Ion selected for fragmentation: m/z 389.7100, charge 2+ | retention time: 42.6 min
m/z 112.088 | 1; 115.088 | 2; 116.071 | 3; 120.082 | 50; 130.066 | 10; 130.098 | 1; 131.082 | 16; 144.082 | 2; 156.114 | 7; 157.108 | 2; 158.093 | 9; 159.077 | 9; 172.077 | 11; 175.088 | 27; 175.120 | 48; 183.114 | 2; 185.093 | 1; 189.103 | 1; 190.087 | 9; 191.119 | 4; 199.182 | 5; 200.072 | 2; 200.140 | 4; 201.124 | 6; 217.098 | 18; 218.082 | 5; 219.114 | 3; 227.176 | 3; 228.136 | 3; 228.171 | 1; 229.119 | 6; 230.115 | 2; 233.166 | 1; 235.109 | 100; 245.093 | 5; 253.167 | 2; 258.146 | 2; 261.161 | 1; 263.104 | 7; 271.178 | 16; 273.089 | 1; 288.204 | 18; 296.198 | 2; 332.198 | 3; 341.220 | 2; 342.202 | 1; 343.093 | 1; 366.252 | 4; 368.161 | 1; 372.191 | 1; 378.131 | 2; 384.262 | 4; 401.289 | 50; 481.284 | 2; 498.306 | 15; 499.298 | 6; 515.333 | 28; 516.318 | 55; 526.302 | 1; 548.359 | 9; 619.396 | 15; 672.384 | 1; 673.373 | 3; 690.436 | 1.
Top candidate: DFN[+0.9840]LLR, probability 0.30; DFN[+0.9840]LIR, probability 0.30; DFN[+0.9840]IIR, probability 0.30
Measured neutral mass: 777.405 Da
Assigned peaks under the best match: 112.09 imm. R-NH3 | 120.08 imm. F | 157.11 y1-H2O | 158.09 y1-NH3 | 175.12 y1 | 199.18 int(LL-CO) | 201.12 int(N[+0.9840]L-CO) | 227.18 int(LL) | 229.12 int(N[+0.9840]L) | 235.11 a2 | 245.09 b2-H2O | 263.10 b2 | 271.18 y2-NH3 | 288.20 y2 | 332.20 y5^2+ | 342.20 int(N[+0.9840]LL) | 378.13 b3 | 384.26 y3-NH3 | 401.29 y3 | 498.31 y4-H2O | 516.32 y4

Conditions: Species: Homo sapiens. Proteins were subjected to digestion with trypsin. Fragmentation was carried out by HCD.